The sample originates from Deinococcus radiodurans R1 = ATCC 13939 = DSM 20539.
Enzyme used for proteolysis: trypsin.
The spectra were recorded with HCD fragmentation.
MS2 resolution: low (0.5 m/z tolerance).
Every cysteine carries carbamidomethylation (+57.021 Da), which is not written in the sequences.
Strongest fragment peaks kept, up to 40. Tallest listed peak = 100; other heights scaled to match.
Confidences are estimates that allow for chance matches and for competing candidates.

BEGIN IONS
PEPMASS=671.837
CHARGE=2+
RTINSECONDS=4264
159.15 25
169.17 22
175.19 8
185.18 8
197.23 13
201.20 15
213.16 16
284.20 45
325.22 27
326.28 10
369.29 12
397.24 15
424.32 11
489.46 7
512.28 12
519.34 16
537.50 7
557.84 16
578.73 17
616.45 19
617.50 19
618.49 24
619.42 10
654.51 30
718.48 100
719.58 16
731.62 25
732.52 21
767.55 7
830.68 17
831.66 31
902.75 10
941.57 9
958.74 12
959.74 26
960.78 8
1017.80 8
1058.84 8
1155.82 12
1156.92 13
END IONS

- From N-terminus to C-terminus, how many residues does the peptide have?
  Length: 12 residues.

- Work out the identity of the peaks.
  - y1, 175.19
- a2, 201.20
- b5, 512.28
- y10 2+, 557.84
- y6, 718.48
- y6 13C, 719.58
- y7, 831.66
- y8, 902.75
- y9, 1017.80

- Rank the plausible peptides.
  DLPDALPADM[Oxidation]IR
Certainty: 99%
Could also be: -

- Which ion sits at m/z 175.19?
  Peak at m/z 175.19, assigned y1: the last residue (R), charge 1+.